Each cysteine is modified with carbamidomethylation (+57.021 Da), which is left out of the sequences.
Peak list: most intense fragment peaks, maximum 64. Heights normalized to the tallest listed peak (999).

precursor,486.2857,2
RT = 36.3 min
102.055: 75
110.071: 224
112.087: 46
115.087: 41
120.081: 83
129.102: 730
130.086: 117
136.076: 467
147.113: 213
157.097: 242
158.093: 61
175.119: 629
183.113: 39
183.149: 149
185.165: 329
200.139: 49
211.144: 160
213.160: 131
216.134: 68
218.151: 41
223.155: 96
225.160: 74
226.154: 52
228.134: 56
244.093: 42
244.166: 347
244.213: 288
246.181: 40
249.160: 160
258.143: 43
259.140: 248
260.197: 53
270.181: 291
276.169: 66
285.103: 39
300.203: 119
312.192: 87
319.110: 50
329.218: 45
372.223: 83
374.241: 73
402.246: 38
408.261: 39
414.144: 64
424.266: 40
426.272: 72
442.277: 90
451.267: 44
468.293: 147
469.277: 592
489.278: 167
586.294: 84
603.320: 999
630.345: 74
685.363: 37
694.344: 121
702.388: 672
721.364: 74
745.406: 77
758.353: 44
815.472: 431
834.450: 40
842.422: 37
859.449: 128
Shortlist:
1. GVLVNSQVR | near certain, 99%
Molecular formula: C41H74N14O13; Precursor error: +0.9 ppm; Source protein: LIM zinc finger domain containing protein (EHI_025450, C4M332)
Matched peaks: 112.087: immonium R-NH3, 129.102: a2, 157.097: b2, 158.093: y1-NH3, 175.119: y1, 185.165: internal VL-CO, 200.139: internal QV-CO, 213.160: internal VL, 228.134: internal QV, 270.181: b3, 402.246: y3, 426.272: internal VLVN, 489.278: y4, 586.294: y5-NH3, 603.320: y5, 685.363: y6-NH3, 702.388: y6, 815.472: y7

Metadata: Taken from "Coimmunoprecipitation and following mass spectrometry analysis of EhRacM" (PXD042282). The origin of the sample is Entamoeba histolytica HM-1:IMSS. Sample details: strain: HM-1:IMSS; material: trophozoites; genotype: empty vector (pEhEx-HA mock); treatment: DSP crosslinking; medium: BIS medium; extract: anti-HA co-immunoprecipitation eluate. enzyme=trypsin. Acquisition instrument: Orbitrap Fusion Lumos.